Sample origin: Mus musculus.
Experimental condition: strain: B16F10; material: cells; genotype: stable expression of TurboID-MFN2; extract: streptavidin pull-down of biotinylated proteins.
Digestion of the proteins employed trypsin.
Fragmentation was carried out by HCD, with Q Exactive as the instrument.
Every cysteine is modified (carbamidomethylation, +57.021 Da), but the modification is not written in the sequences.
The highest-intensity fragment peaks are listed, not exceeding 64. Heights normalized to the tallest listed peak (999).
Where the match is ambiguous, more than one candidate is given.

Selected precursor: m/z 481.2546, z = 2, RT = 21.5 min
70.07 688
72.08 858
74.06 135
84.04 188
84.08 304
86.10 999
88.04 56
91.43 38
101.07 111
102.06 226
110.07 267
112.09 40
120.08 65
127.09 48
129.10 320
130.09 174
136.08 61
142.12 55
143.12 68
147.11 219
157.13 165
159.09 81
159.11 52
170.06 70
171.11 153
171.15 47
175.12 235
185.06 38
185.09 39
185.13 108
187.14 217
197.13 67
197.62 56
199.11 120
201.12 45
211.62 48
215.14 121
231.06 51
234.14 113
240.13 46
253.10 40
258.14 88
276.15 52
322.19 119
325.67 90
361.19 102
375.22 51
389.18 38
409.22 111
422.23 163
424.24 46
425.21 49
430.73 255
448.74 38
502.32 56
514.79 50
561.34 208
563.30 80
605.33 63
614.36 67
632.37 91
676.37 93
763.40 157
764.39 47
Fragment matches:
147.11 → y1
276.15 → y2
375.22 → y3
605.33 → y5
676.37 → y6
763.40 → y7
430.73 → y8++
199.11 → b2
129.10 → y1-H2O
130.09 → y1-NH3
74.06 → a1
171.11 → a2
258.14 → a3
389.18 → internal-SAMV
70.07 → P immonium
72.08 → V immonium
84.04 → E-H2O immonium
84.08 → K-NH3 immonium
102.06 → E immonium
Proposed peptide: TPSAMVVEK, probability 99%
PTMs: none
Calculated mass: 960.4950 Da
Error: -0.4 ppm
Bonds covered: 7 of 8
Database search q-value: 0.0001
From protein: Transcription initiation factor TFIID subunit 3 (Taf3, Q5HZG4)
Precursor neutral mass: 960.495 Da